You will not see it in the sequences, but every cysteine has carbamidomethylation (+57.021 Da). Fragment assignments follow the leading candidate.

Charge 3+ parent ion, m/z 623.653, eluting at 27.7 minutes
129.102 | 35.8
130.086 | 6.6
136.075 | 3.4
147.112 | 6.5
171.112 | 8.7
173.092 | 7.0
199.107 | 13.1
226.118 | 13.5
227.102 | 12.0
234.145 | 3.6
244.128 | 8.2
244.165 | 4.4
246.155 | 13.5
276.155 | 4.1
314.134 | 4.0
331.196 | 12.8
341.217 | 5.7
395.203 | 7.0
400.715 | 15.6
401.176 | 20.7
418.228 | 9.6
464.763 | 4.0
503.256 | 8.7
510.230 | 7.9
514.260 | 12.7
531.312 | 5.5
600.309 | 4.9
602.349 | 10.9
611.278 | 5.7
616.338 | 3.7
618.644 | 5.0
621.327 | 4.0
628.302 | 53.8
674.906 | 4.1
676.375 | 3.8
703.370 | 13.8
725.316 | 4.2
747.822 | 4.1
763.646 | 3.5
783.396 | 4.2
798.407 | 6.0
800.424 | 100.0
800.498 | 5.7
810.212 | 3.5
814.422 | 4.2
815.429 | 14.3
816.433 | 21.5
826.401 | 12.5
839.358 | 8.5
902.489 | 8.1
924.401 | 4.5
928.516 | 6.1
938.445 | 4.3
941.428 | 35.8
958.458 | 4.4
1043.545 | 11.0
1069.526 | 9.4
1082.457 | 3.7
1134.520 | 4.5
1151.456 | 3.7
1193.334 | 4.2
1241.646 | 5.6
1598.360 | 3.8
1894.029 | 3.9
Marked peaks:
y2 +AR: 246.16
y4 +QE: 503.26
y5 +I: 616.34
y6 +S: 703.37
y7 +P: 800.42
y7^2+: 400.72
y8 +K: 928.52
y8^2+: 464.76
y9 +D: 1043.55
y11 +PT: 1241.65
y11^2+: 621.33
b3 +RED: 401.18
b4 +I: 514.26
b5 +N: 628.30
b7 +PT: 826.40
b8 +D: 941.43
b9 +K: 1069.53
y7-NH3: 783.40
b5-NH3: 611.28
b8-NH3: 924.40
a5: 600.31
a7: 798.41
internal-PT-CO: 171.11
internal-PT: 199.11
internal-DK: 244.13
internal-PTD: 314.13
Candidate peptides: {"REDINPTDKPSIQEAR": "99%"}
Modifications: none
Chemical formula: C77H129N25O29
Bonds covered: 10 of 15
Protein: Carboxymethylenebutenolidase homolog (CMBL, A0A671XEN8)
Taxon: Sparus aurata
Observed mass: 1867.937 Da
Order not shown by the fragments: R1-D3, P6-T7, Q13-E14, A15-R16

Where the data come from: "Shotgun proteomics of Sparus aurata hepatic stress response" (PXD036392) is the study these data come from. organism=Sparus aurata. Label-free shotgun proteomics of gilthead seabream liver to characterise the hepatic stress response. Three separate trials (overcrowding, repeated net handling with air exposure, and hypoxia) each compared a control group with a challenged group in triplicate tanks, with two fish sampled per tank. Sample details: material: liver; trial: overcrowding; time: 54 days. Proteolysis was carried out with trypsin. The peptides were measured on Q Exactive.